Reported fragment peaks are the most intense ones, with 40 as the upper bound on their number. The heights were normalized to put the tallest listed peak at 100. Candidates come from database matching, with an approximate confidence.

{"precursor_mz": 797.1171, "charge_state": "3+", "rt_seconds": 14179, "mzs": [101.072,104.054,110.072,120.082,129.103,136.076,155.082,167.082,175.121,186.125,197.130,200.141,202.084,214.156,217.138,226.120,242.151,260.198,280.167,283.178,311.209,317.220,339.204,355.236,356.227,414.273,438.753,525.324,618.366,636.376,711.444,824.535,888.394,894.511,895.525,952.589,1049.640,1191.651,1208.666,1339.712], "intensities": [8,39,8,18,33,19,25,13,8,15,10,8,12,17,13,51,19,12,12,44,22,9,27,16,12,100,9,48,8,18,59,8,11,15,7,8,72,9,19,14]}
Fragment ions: y(4) (414.273) | y(11) (1049.640) | y(7) (711.444) | int PGA (226.120) | y(11)++ (525.324) | int PGK (283.178) | imm(M) (104.054) | int PGAL (339.204) | int GP (155.082) | b(2) (242.151) | b(13) (1208.666) | a(2) (214.156) | b(3) (355.236) | b(9) (894.511) | int GK (186.125) | b(14) (1339.712) | y(2) (260.198) | y(7)++ (356.227) | int SGG (202.084) | y(3) (317.220) | b(13)-NH3 (1191.651) | y(8) (824.535) | a(1) (101.072) | y(10) (952.589)
Top hit: QILLGPNTGLSGGMPGALPSLPGKI with an M+1 precursor
How sure: 0.85
PTMs: none
Calculated monoisotopic mass: 2387.3247 Da
Intensity explained: 75%
Backbone bonds with an ion: 11 of 24
Protein's organism: Homo sapiens
Precursor neutral mass: 2388.329 Da (M+1 peak)
Order not shown by the fragments: Q1-I2, L4-G9, L10-G13, G16-A17, P19-L21, K24-I25

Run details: Biological source: Homo sapiens. Recorded for this sample: material: cell line; clinical group: cervical cancer; strain: ME180. Fragmentation used: HCD.